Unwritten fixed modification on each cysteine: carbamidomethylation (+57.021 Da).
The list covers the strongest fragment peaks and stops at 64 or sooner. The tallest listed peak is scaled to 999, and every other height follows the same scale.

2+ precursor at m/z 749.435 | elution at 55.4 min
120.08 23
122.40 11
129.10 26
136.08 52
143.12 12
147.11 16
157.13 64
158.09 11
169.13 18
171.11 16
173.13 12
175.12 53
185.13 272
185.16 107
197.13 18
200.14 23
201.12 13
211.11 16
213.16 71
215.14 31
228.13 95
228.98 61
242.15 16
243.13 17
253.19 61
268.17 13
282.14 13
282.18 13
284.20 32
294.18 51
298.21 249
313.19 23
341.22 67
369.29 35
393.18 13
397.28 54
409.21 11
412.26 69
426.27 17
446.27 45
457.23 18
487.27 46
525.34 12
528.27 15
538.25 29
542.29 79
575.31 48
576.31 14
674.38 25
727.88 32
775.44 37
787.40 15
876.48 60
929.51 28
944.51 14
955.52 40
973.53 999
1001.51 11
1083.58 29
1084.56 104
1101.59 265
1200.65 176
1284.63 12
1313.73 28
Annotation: [(157.13, "a2"), (158.09, "y1-NH3"), (173.13, "int(TV-CO)"), (175.12, "y1"), (185.13, "b2"), (185.16, "int(IV-CO)"), (200.14, "int(VQ-CO)"), (201.12, "int(TV)"), (213.16, "int(IV)"), (228.13, "int(VQ)"), (284.20, "int(AIV)"), (298.21, "b3"), (341.22, "int(IVQ)"), (369.29, "a4"), (397.28, "b4"), (412.26, "int(AIVQ)"), (446.27, "y4"), (487.27, "y9++"), (525.34, "b5"), (528.27, "int(PTTVE)"), (542.29, "y10-H2O++"), (575.31, "y5"), (674.38, "y6"), (775.44, "y7"), (876.48, "y8"), (955.52, "y9-H2O"), (973.53, "y9"), (1083.58, "y10-H2O"), (1084.56, "y10-NH3"), (1101.59, "y10"), (1200.65, "y11"), (1313.73, "y12")]
Interpretation: IAIVQPTTVESALR (confidence 0.99)
Modifications: none
Bonds covered: 10 of 13
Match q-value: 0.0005
Measured neutral mass: 1496.855 Da

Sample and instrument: Sample details: organism: Metallosphaera javensis and Candidatus Micrarchaeota ARM-1; material: whole cells; treatment: co-culture with symbiont ARM-1. The enzyme used for digestion was trypsin. Mass spectrometer: Orbitrap Exploris 480. Fragmentation method: HCD.